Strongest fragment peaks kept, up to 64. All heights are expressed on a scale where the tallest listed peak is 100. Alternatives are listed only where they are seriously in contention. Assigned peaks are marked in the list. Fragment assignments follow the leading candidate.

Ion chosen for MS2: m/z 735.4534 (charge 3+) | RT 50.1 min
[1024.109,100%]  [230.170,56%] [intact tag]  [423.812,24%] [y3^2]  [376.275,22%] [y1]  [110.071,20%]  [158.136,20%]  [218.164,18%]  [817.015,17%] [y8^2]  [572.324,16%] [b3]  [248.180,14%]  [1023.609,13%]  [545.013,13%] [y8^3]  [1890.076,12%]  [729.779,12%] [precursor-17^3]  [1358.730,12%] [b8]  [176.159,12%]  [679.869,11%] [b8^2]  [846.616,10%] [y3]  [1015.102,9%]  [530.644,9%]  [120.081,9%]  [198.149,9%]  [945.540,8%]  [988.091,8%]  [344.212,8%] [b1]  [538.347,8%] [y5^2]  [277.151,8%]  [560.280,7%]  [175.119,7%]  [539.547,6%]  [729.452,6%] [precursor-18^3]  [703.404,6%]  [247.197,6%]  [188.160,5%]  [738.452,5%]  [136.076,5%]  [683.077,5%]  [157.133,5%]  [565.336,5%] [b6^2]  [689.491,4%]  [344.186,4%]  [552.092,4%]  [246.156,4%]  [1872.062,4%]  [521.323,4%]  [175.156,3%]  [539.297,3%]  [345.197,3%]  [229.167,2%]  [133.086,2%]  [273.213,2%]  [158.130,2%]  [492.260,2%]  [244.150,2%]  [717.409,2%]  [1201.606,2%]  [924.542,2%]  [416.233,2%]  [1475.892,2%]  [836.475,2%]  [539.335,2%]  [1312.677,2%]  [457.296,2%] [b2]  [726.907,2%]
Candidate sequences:
1) (+229.16)-NIDK(+229.16)AENDLK(+229.16)K(+229.16) | probable
Modified residues: a TMT 6/10/11-plex tag on the N-terminus, a TMT 6/10/11-plex tag on K4, a TMT 6/10/11-plex tag on K10 and a TMT 6/10/11-plex tag on K11; Elemental formula: C86[13C]16H174N20[15N]4O28; Calculated mass: 2203.3348 Da; Matched intensity: 36%; Organism: Plasmodium falciparum; Order not fixed by the main ion series: K4-E6, N7-D8, L9-K10

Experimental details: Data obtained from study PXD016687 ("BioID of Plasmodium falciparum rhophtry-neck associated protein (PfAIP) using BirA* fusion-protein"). Origin (species): Plasmodium falciparum. Schizont-stage infected erythrocytes purified, lysed; streptavidin pull-down of biotinylated proteins, on-bead trypsin digestion, TMT6plex labelling and pooling; nanoLC C18 (HSS T3), Q Exactive Plus, positive DDA. Recorded for this sample: material: schizont-infected erythrocytes; genotype: PfAIP-2xFKBP-GFP with mCherry-FRB-BirA* ligase; extract: streptavidin enrichment of biotinylated proteins; method: TMT labelling, nanoLC-MS/MS Q Exactive Plus, positive DDA; mixed samples: rapalog-treated and untreated. enzyme=trypsin.